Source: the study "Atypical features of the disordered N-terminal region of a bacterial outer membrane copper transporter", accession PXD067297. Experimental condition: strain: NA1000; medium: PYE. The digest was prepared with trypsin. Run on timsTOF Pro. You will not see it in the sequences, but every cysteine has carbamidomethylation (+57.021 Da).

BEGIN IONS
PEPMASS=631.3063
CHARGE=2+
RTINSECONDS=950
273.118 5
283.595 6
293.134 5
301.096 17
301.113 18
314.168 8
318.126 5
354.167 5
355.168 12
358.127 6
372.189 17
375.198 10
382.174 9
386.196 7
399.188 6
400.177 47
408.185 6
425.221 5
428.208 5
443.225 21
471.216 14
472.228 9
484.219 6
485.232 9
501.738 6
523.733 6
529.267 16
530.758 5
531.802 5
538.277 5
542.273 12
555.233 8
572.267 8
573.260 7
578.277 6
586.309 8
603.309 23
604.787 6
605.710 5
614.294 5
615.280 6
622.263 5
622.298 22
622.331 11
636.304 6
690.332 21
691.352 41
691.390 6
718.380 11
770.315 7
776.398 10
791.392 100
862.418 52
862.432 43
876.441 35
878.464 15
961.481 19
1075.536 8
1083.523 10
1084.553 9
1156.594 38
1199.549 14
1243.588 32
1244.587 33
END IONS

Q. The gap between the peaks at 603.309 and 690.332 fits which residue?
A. A difference of 87.023 is observed; it matches serine (S), residue mass 87.032.

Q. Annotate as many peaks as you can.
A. 375.198 [y3], 603.309 [y5], 690.332 [y6], 791.392 [y7], 862.432 [y8], 961.481 [y9], 1075.536 [y10], 538.277 [y10^2], 301.113 [b3], 400.177 [b4], 471.216 [b5], 572.267 [b6], 529.267 [y10-18^2], 382.174 [b4-18], 555.233 [b6-17], 273.118 [a3], 372.189 [a4], 443.225 [a5], 622.298 [prec-18^2], 318.126 [internal-TSE]

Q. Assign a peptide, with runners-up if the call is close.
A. GENVATSEVAER
Confidence: high, 99%

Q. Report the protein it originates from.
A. Very-long-chain acyl-CoA synthetase (CCNA_02384, A0A0H3CAI6), residues 468 to 479.